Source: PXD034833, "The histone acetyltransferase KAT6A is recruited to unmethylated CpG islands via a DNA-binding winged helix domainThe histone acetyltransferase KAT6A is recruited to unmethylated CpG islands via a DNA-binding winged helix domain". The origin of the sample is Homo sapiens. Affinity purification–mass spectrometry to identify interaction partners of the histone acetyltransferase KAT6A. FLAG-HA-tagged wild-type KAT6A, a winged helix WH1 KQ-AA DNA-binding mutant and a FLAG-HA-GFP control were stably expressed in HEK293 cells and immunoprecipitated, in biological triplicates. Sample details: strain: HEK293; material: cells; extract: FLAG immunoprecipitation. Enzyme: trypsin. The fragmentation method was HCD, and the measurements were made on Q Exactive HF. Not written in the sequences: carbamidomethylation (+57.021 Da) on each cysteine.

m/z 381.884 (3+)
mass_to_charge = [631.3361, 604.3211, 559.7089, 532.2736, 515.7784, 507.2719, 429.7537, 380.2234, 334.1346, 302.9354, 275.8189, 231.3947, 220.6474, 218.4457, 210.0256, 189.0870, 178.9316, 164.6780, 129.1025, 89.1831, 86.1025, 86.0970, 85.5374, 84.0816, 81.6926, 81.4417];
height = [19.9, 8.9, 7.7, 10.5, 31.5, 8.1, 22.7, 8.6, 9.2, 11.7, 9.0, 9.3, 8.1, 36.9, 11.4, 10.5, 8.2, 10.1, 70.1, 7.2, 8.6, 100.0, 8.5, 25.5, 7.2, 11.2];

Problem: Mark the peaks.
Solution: 532.2736 is y4; 631.3361 is y5; 380.2234 is y6(2+); 429.7537 is y7(2+); 515.7784 is y9(2+); 129.1025 is y1-18; 507.2719 is y9-17(2+); 84.0816 is K-17 immonium; 86.0970 is L/I immonium

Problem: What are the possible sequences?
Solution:
1. LGDVKVEQQK [very strong]

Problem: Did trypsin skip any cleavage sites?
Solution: 1, C-terminal to K5.

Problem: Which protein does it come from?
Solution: MAX gene-associated protein (MGA, Q8IWI9), residues 2109 to 2118.

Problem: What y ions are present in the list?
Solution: y4, y5, y6, y7 and y9.

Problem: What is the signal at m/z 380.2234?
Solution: Identity of m/z 380.2234: y6(2+) - the last 6 residues (KVEQQK), charge 2+.